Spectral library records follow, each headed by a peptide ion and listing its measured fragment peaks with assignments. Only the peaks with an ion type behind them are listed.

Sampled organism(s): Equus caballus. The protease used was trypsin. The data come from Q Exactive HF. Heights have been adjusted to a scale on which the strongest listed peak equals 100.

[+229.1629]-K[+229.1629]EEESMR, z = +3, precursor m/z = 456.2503
112.087|24 [imm R-NH3]
158.092|32 [y1-NH3]
175.119|100 [y1]
230.170|52 [intact tag]
289.133|10 [y2-NH3]
294.217|8 [b1^2]
306.159|10 [y2]
358.739|17 [b2^2]
393.191|30 [y3]
423.260|28 [b3^2]
450.248|7 [prec-H2O^3]
487.781|68 [b4^2]
522.235|22 [y4]
522.293|19 [b5-H2O^2]
531.297|67 [b5^2]
651.276|17 [y5]
780.320|18 [y6]
P(correct): 0.99

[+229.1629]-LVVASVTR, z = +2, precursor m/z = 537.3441
112.087|8 [imm R-NH3]
158.092|15 [y1-NH3]
175.119|50 [y1]
230.170|100 [intact tag]
259.140|15 [y2-NH3]
276.166|4 [y2]
315.259|16 [a1]
343.254|23 [b1]
442.322|15 [b2]
462.267|3 [y4]
528.343|6 [prec-H2O^2]
533.304|7 [y5]
541.391|14 [b3]
612.428|15 [b4]
632.372|14 [y6]
681.449|10 [b5-H2O]
699.460|23 [b5]
731.439|18 [y7]
780.520|4 [b6-H2O]
798.529|5 [b6]
P(correct): 0.99

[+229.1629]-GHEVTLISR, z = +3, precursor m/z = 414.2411
110.072|81 [imm H]
112.087|5 [imm R-NH3]
158.092|12 [y1-NH3]
173.128|4 [internal-VT-CO]
175.119|36 [y1]
183.113|10 [internal-VT-H2O]
187.144|20 [internal-TL-CO]
201.123|13 [internal-VT]
212.629|34 [b2^2]
215.139|17 [internal-TL]
230.170|38 [intact tag]
245.124|22 [y2-NH3]
259.197|4 [a1]
262.151|17 [y2]
277.150|35 [b3^2]
287.191|28 [b1]
326.684|7 [b4^2]
357.224|3 [y3-H2O]
358.208|10 [y3-NH3]
368.203|10 [b5-H2O^2]
375.235|33 [y3]
396.255|34 [a2]
424.250|100 [b2]
488.319|26 [y4]
525.298|15 [a3]
553.293|40 [b3]
571.356|5 [y5-H2O]
589.366|49 [y5]
652.362|3 [b4]
688.435|11 [y6]
817.478|3 [y7]
P(correct): 0.99

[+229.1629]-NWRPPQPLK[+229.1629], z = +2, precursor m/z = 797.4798
112.087|6 [imm R-NH3]
230.170|100 [intact tag]
316.218|8 [a1]
323.171|7 [internal-PPQ]
344.213|31 [b1]
376.275|51 [y1]
454.791|8 [y6^2]
502.296|12 [a2]
530.293|13 [b2]
586.412|52 [y3]
625.881|6 [y8^2]
658.396|7 [a3]
669.366|32 [b3-NH3]
686.393|45 [b3]
697.443|9 [y4-NH3]
714.469|6 [y4]
788.972|71 [prec-NH3^2]
811.524|14 [y5]
908.576|85 [y6]
980.562|12 [a6]
991.532|8 [b6-NH3]
1008.556|15 [b6]
1047.651|5 [y7-NH3]
1064.677|5 [y7]
1190.702|12 [a8]
1218.695|8 [b8]
1250.756|5 [y8]
P(correct): 0.99